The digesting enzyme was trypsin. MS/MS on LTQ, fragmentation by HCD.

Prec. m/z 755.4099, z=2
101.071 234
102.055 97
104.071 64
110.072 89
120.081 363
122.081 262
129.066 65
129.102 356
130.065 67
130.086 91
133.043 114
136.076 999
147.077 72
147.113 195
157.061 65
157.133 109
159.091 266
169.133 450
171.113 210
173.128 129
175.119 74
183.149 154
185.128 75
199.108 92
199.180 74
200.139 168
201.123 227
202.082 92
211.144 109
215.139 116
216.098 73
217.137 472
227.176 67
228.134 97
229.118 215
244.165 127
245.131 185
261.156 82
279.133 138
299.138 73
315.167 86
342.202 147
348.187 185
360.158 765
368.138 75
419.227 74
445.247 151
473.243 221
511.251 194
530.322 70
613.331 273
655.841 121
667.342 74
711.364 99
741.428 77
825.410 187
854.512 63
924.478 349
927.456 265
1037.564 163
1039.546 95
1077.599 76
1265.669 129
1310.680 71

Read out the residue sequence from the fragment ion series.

The precursor appears at m/z 755.4099 with charge 2+; its neutral mass is 1508.805 Da.

The y ladder begins at 19.018 (water plus a proton) and is read from the C-terminus:
y1 147.113: +128.095 = K
y2 261.156: +114.043 = N
y3 348.187: +87.031 = S
y4 511.251: +163.064 = Y
y6 711.364: +200.113 = maybe L/I + S, or T + V; order not shown
y7 825.410: +114.046 = N
y8 924.478: +99.068 = V
y9 1037.564: +113.086 = L/I
y11 1265.669: +228.105 = maybe D + L/I, or E + V, or M + P, or N + N; order not shown
Last y ion to whole peptide (MH+): 244.14 = maybe L/I + M; order not shown

b-ion series, N-terminus onward, starting at 1.007 (a proton):
b2 245.131: +244.124 = maybe F + P, or L/I + M; order not shown
b3 360.158: +115.027 = D
b4 473.243: +113.085 = L/I

The steps fix [244.124 Da]DLLVN[200.113 Da]YSNK, where a mass stands for residues that they leave open. Each L may be isoleucine.

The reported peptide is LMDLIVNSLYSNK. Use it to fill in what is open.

244.124: LM, 244.125 by calculation
200.113: SL, 200.116 by calculation
The peptide's calculated mass is 1508.791 Da.

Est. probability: 90%
Identified fragments:
- 129.102: y1-H2O
- 130.086: y1-NH3
- 136.076: imm(Y)
- 147.113: y1
- 217.137: a2
- 245.131: b2
- 261.156: y2
- 315.167: internal NSL
- 342.202: internal DLI
- 348.187: y3
- 360.158: b3
- 445.247: a4
- 473.243: b4
- 511.251: y4
- 711.364: y6
- 825.410: y7
- 924.478: y8
- 1037.564: y9
- 1265.669: y11